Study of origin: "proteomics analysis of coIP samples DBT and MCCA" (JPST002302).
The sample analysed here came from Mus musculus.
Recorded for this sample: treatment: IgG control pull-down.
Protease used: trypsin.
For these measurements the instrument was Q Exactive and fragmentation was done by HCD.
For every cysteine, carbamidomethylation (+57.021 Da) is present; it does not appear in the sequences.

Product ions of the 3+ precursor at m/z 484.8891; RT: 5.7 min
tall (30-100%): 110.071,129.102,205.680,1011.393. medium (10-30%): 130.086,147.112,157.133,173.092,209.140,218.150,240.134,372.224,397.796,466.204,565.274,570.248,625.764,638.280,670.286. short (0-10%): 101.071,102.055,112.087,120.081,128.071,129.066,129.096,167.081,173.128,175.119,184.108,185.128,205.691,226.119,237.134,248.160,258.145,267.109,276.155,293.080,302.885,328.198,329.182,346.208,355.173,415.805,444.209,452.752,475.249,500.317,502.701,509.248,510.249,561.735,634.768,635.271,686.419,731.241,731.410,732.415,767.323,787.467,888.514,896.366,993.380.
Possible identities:
* LAEKDEEM(+31.99)EQAK [strong]
PTMs: dioxidation on M8
Elemental formula: C58H97N15O26S
Monoisotopic mass: 1451.6450 Da
Backbone bonds with an ion: 11 of 11
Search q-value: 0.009
Precursor neutral mass: 1451.645 Da
Order taken from the database: none
Assignments: 101.071 = immonium Q; 102.055 = immonium E; 129.102 = y_1-H2O; 130.086 = y_1-NH3; 147.112 = y_1; 157.133 = a_2; 185.128 = b_2; 218.150 = y_2; 328.198 = y_3-H2O; 329.182 = y_3-NH3; 346.208 = y_3; 444.209 = int. AEKD; 475.249 = y_4; 561.735 = y_9-NH3²⁺; 570.248 = y_9²⁺; 625.764 = y_10-H2O²⁺; 634.768 = y_10²⁺; 635.271 = y_10²⁺ iso1; 638.280 = y_5; 670.286 = y_11²⁺; 767.323 = y_6; 896.366 = y_7; 993.380 = y_8-H2O; 1011.393 = y_8